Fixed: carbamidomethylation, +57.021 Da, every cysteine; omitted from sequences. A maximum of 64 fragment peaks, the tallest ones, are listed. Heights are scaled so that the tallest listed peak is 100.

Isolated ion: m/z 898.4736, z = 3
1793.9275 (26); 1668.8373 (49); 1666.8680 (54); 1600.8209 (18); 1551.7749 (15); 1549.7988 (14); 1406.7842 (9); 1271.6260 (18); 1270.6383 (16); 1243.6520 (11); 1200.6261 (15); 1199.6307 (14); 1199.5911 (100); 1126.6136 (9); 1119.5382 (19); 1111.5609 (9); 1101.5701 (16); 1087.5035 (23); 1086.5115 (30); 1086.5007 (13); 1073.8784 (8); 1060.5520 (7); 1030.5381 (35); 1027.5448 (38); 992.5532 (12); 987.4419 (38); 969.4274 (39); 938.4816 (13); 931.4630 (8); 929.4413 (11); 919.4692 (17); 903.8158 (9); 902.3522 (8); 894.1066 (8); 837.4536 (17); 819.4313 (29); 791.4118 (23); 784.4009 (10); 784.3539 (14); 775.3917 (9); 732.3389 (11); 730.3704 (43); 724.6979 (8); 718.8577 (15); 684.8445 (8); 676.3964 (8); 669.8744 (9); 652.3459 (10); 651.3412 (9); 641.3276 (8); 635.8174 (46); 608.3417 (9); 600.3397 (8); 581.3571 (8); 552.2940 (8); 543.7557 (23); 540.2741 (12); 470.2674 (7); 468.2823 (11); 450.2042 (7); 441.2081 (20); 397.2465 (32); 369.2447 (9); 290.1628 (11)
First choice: REEEEAATAVIAPSLVPLSPGAGASVTA
ID confidence: 90%
Other candidates: none
Modifications: none
Monoisotopic mass: 2692.3919 Da
Explained intensity: 47%
Organism: Caulobacter vibrioides
Residues whose order the peaks leave open: R1-A9, P13-L15, P17-S19, P20-A28
Fragment matches:
1793.9275 (26) [unknown]; 1668.8373 (49) [unknown]; 1666.8680 (54) [b16]; 1600.8209 (18) [unknown]; 1551.7749 (15) [unknown]; 1549.7988 (14) [b15-18]; 1406.7842 (9) [unknown]; 1271.6260 (18) [unknown]; 1270.6383 (16) [b12]; 1243.6520 (11) [b26-17^2]; 1200.6261 (15) [unknown]; 1199.6307 (14) [unknown]; 1199.5911 (100) [b11]; 1126.6136 (9) [y13]; 1119.5382 (19) [unknown]; 1111.5609 (9) [unknown]; 1101.5701 (16) [unknown]; 1087.5035 (23) [unknown]; 1086.5115 (30) [b10]; 1086.5007 (13) [unknown]; 1073.8784 (8) [unknown]; 1060.5520 (7) [unknown]; 1030.5381 (35) [unknown]; 1027.5448 (38) [y12]; 992.5532 (12) [unknown]; 987.4419 (38) [b9]; 969.4274 (39) [b9-18]; 938.4816 (13) [unknown]; 931.4630 (8) [unknown]; 929.4413 (11) [unknown]; 919.4692 (17) [unknown]; 903.8158 (9) [unknown]; 902.3522 (8) [unknown]; 894.1066 (8) [unknown]; 837.4536 (17) [unknown]; 819.4313 (29) [unknown]; 791.4118 (23) [unknown]; 784.4009 (10) [b15^2]; 784.3539 (14) [unknown]; 775.3917 (9) [b15-18^2]; 732.3389 (11) [unknown]; 730.3704 (43) [y9]; 724.6979 (8) [unknown]; 718.8577 (15) [b14-18^2]; 684.8445 (8) [unknown]; 676.3964 (8) [unknown]; 669.8744 (9) [unknown]; 652.3459 (10) [unknown]; 651.3412 (9) [unknown]; 641.3276 (8) [unknown]; 635.8174 (46) [b12^2]; 608.3417 (9) [unknown]; 600.3397 (8) [unknown]; 581.3571 (8) [unknown]; 552.2940 (8) [unknown]; 543.7557 (23) [b10^2]; 540.2741 (12) [unknown]; 470.2674 (7) [unknown]; 468.2823 (11) [unknown]; 450.2042 (7) [unknown]; 441.2081 (20) [int PGAGAS]; 397.2465 (32) [int PSLV]; 369.2447 (9) [unknown]; 290.1628 (11) [unknown]

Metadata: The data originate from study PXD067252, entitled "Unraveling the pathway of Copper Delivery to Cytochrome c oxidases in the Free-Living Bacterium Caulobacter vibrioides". Taxonomy: Caulobacter vibrioides NA1000. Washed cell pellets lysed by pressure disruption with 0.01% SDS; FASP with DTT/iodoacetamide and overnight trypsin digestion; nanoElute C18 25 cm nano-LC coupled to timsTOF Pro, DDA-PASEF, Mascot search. Experimental condition: strain: NA1000; material: whole cells. The proteins had been digested by trypsin. The spectra were recorded on timsTOF Pro.